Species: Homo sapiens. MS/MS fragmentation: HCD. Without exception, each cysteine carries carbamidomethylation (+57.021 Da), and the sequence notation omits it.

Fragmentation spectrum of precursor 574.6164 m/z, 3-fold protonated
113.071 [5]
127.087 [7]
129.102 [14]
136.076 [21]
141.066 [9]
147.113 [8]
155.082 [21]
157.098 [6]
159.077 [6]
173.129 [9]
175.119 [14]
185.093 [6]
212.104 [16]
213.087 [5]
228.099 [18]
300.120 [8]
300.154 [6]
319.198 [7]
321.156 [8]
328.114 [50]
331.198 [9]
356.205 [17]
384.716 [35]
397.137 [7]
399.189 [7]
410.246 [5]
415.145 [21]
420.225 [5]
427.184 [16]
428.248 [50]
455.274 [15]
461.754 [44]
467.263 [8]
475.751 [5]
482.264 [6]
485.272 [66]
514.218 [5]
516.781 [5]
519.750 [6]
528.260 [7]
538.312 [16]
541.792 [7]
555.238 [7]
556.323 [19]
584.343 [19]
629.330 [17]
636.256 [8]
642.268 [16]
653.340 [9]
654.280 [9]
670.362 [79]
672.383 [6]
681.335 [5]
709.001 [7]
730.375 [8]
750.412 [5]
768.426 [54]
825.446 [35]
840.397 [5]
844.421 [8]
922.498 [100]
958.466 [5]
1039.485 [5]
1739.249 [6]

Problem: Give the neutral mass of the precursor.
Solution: The expression (m/z − 1.00728) × 3 evaluates to 1720.827 Da.

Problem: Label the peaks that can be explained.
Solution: 147.113 = y1, 331.198 = y3, 428.248 = y4, 485.272 = y5, 584.343 = y6, 768.426 = y8, 384.716 = y8(2+), 825.446 = y9, 922.498 = y10, 461.754 = y10(2+), 159.077 = b2, 129.102 = y1-18, 157.098 = y3-18(2+), 467.263 = y5-18, 750.412 = y8-18, 516.781 = y11-18(2+), 681.335 = y14-18(2+), 141.066 = b2-18, 228.099 = b3-18, 654.280 = b7-18, 127.087 = int PG-28, 155.082 = int PG, 185.093 = int SP, 213.087 = int PD, 300.120 = int SPD, 328.114 = int PDD, 415.145 = int SPDD, 427.184 = int PDDV, 555.238 = int PDDVQ

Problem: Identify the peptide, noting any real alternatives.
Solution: GTSPDDVQPGPSVGPPSK
Reliability: 0.99

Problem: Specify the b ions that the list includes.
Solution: b2.